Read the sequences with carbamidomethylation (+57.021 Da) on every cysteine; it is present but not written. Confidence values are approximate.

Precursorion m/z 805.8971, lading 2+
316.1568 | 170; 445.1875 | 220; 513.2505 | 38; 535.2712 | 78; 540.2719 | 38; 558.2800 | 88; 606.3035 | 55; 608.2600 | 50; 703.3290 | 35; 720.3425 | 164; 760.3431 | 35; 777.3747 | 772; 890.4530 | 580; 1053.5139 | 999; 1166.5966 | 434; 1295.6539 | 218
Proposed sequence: SDIELYLGNAGTAMR - 0.99
Mods: none
Formula: C68H111N19O24S
Monoisotopic mass: 1609.7770 Da
Mass error: +1.6 ppm
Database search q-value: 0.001
Measured neutral mass: 1609.780 Da
Marked peaks: b_4+ at 445.19, y_5+ at 535.27, b_5-H2O+ at 540.27, b_5+ at 558.28, y_6+ at 606.30, b_6-H2O+ at 703.33, y_7+ at 720.34, y_8-NH3+ at 760.34, y_8+ at 777.37, y_9+ at 890.45, y_10+ at 1053.51, y_11+ at 1166.60, y_12+ at 1295.65

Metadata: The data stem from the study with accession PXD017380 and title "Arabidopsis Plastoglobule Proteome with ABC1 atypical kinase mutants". The analysed material came from Arabidopsis thaliana. Experimental condition: strain: Col-0; time: 2.5 weeks growth; medium: soil, 16 hour photoperiod. Enzyme: trypsin. MS instrument: Q Exactive.